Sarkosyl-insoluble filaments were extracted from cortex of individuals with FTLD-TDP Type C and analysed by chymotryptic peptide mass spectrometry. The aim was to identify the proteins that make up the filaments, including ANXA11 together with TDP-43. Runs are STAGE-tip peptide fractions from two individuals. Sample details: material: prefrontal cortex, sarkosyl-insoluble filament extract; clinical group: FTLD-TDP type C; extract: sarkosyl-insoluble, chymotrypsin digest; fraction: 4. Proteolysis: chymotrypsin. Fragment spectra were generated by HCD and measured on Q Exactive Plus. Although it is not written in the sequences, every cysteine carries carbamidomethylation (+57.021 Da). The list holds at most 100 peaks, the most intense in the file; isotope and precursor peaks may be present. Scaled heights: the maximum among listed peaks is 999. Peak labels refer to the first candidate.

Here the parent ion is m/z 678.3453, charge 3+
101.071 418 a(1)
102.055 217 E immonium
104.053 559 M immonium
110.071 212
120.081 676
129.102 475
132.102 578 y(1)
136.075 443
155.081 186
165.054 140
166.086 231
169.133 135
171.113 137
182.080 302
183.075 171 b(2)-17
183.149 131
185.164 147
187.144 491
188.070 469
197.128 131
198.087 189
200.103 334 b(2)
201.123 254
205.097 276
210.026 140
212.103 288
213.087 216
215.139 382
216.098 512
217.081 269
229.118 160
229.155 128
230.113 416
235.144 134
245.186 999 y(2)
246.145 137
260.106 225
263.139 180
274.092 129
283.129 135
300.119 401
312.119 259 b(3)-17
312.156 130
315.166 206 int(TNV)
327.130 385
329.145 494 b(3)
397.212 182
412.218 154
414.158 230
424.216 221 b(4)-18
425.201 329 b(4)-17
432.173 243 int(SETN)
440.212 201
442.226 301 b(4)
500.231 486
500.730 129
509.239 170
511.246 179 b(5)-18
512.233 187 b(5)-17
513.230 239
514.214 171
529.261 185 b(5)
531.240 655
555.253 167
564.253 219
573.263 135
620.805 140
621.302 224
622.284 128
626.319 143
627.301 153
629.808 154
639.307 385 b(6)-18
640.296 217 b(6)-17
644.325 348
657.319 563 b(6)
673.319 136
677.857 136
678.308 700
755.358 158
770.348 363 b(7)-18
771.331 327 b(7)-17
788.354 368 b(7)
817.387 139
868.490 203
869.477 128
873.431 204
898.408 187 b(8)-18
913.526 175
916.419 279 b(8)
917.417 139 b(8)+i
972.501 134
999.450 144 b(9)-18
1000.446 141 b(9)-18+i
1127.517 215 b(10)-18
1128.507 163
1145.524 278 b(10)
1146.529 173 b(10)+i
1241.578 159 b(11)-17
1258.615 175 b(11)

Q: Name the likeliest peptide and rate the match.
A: {"QAELSQMQTQISETNVIL": "near certain"}

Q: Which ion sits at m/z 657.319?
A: The signal at m/z 657.319 corresponds to b(6), namely the first 6 residues (QAELSQ), charge 1+.

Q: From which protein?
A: Keratin, type II cytoskeletal 1 (KRT1, P04264), residues 320 to 337.

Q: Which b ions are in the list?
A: b2, b3, b4, b5, b6, b7, b8, b10 and b11.

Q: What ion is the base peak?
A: The peak at m/z 245.186 is assigned to y(2), which represents the last 2 residues (IL), charge 1+.